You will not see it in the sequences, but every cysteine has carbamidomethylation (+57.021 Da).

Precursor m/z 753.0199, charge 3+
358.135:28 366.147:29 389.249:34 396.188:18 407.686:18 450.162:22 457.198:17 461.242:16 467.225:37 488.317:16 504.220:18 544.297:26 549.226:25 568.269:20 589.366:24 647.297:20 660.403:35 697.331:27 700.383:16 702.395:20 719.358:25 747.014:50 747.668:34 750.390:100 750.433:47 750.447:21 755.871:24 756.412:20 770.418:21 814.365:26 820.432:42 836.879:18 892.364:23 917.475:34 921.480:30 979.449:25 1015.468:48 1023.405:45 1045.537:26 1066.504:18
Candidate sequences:
1. QVANATNDVAGDGTTCATVLTR, carrying a sodium ion in place of a proton (+21.982 Da) at an undetermined site: low
Neutral mass: 2256.038 Da
Peak identities: 389.249 y3, 396.188 b4-NH3, 461.242 y8^2, 467.225 b5-NH3, 488.317 y4, 568.269 b6-NH3, 589.366 y5, 660.403 y6, 747.014 parent-H2O^3, 814.365 b8, 820.432 y7, 836.879 y16^2, 921.480 y8, 1015.468 y20^2

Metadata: Organism(s): Arabidopsis thaliana. Experimental condition: extract: IgG bead affinity purification, in-gel tryptic digest. The peptides come from proteins digested with trypsin. Data were collected on maXis.